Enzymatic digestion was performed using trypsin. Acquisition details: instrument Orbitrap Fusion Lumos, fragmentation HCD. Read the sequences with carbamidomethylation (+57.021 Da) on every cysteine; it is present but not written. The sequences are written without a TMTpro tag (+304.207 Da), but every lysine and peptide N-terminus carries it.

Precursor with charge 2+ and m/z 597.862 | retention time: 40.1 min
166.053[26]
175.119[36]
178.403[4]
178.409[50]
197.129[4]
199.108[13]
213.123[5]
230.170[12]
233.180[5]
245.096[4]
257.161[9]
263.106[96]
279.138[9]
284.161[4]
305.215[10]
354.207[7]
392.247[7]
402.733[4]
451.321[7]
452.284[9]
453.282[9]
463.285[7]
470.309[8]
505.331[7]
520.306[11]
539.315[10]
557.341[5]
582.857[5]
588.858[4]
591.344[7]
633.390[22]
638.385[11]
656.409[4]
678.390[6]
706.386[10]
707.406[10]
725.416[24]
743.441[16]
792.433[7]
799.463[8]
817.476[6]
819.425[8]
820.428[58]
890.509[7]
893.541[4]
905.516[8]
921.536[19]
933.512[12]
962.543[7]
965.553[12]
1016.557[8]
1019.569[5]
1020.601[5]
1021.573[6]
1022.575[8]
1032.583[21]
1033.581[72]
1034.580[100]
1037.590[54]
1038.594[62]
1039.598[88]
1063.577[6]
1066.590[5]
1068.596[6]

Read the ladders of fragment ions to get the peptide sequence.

Converting the precursor at m/z 597.862 (2+) to neutral mass gives 1193.709 Da.

y fragments, read from the C-terminus, starting with one water and one proton (19.018):
y1 175.119: +156.101 = R
y ion 470.309: +295.190 = a gap, not read here
y ion 557.341: +87.032 = S
y ion 656.409: +99.068 = V
y ion 743.441: +87.032 = S
Interval from the last y ion to the full peptide (MH+): 451.28 = F with the terminal +304.21

Beginning at a proton (1.007), read the b ions from the N-terminus:
b1 452.284: +451.277 = F with the terminal +304.21
b2 539.315: +87.031 = S
b3 638.385: +99.070 = V
b4 725.416: +87.031 = S
b6 921.536: +196.120 = tentatively P + V, order unknown
b7 1020.601: +99.065 = V
Remainder from the last b ion to MH+ minus water: 156.11 = R

What the steps support is FSVS<gap 196.120>VR; they leave the rest open.

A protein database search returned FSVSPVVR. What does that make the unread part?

196.120 = PV (calculated 196.121)
The whole peptide comes to 1193.709 Da, against 1193.709 measured.

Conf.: very high, 99%
Ion assignments: 175.12 [y1]; 257.16 [y2-NH3]; 305.22 [intact tag]; 452.28 [b1]; 453.28 [y4-NH3]; 470.31 [y4]; 539.32 [b2]; 557.34 [y5]; 588.86 [p-H2O^2+]; 638.39 [b3]; 656.41 [y6]; 707.41 [b4-H2O]; 725.42 [b4]; 743.44 [y7]; 893.54 [a6]; 921.54 [b6]; 1020.60 [b7]